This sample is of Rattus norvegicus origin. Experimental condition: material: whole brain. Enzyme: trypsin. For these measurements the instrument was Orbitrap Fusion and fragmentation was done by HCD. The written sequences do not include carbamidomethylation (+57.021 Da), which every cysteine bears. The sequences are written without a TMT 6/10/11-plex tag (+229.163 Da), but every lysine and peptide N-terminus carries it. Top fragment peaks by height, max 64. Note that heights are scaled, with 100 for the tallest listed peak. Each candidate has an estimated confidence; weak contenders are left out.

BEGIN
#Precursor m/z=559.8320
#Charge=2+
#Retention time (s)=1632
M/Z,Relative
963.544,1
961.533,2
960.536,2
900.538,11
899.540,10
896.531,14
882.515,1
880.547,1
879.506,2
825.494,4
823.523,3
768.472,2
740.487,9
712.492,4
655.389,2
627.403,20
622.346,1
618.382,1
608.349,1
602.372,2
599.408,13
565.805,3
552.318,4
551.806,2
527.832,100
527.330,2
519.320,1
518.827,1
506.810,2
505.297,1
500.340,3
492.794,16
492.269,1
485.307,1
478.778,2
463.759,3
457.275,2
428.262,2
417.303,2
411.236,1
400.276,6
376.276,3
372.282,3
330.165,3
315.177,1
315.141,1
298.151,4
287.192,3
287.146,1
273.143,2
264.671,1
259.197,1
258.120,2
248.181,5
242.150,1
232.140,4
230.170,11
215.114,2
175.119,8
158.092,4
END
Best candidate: GLQVLM(ox)GR
Est. probability: 0.99
Modifications: oxidation on M6
Measured neutral mass: 1117.649 Da
Peak annotations: precursor-64^2 = 527.832 | b4 = 627.403 | a4 = 599.408 | cleaved tag = 230.170 | b5 = 740.487 | y1 = 175.119 | b2 = 400.276 | y1-17 = 158.092 | y2 = 232.140 | a5 = 712.492 | b1 = 287.192 | a2 = 372.282 | a3 = 500.340 | b6-64 = 823.523 | y6-64 = 655.389 | y2-17 = 215.114 | y5-64 = 527.330 | y7-64 = 768.472 | y4-64 = 428.262 | y3-64 = 315.177 | b7-64 = 880.547 | a1 = 259.197